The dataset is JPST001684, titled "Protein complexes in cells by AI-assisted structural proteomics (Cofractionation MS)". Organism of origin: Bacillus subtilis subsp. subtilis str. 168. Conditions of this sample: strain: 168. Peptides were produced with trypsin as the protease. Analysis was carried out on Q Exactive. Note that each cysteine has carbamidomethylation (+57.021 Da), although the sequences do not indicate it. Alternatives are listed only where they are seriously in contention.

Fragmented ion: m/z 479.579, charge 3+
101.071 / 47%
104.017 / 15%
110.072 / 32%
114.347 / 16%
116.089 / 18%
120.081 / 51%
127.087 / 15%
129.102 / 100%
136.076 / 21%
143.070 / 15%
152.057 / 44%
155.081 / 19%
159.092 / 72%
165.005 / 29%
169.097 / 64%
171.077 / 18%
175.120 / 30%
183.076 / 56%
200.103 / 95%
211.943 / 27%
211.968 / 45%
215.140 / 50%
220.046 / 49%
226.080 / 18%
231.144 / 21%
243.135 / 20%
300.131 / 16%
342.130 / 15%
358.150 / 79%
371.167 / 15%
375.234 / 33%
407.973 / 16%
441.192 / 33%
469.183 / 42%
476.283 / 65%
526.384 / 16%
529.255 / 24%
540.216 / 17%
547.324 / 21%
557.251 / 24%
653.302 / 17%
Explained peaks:
y1 +R 175.120
y3 +IS 375.234
y4 +T 476.283
y5 +A 547.324
b2 +IE 243.135
a2 215.140
Top candidate: IETETGASTATISR, 90%
Mods: none
Molecular formula: C58H101N17O25
Intensity explained: 15%
Cleavages seen: 5 of 13